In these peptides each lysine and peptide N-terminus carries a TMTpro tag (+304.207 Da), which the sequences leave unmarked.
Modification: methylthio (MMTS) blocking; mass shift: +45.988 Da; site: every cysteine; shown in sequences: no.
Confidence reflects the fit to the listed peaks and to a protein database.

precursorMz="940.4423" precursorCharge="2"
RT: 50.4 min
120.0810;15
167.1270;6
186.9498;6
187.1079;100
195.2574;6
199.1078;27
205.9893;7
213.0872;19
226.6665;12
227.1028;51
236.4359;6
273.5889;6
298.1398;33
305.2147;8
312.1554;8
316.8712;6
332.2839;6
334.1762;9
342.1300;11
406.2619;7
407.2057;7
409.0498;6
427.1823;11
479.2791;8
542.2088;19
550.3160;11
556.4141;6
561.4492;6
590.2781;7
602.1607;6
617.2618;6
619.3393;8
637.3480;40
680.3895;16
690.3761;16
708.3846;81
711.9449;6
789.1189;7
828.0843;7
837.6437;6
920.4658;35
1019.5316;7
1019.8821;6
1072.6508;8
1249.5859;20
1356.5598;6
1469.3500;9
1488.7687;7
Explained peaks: y2 at 187.1079, y3 at 334.1762, b2 at 479.2791, b3 at 550.3160, b4 at 637.3480, b5 at 708.3846, b7 at 920.4658, b8 at 1019.5316, b10 at 1249.5859, b4-H2O at 619.3393, b5-H2O at 690.3761, a5 at 680.3895, int PE-CO at 199.1078, int PD at 213.0872, int PE at 227.1028, int PEA at 298.1398, int PDV at 312.1554, int DPE at 342.1300, int PDVD at 427.1823, int PDVDD at 542.2088, immonium F at 120.0810, tag ion at 305.2147
Putative peptide: SSASAPDVDDPEAFPA, 0.99
Theoretical neutral mass: 1878.8808 Da; Precursor mass error: -5.7 ppm; Backbone bonds with an ion: 9 of 15; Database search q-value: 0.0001; Source protein: SERPINE1 mRNA-binding protein 1 (SERBP1, Q8NC51); Residues: 391-406; Observed mass: 1878.870 Da; Stretches of unproven order: S1-S2, P6-D7, P11-A13, P15-A16

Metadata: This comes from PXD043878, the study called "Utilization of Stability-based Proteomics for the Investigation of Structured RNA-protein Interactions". The sample originates from Homo sapiens. Sample conditions: strain: LNCaP; material: nuclear lysate. Proteins were cut into peptides with trypsin. Run on Orbitrap Exploris 480, fragmented with HCD.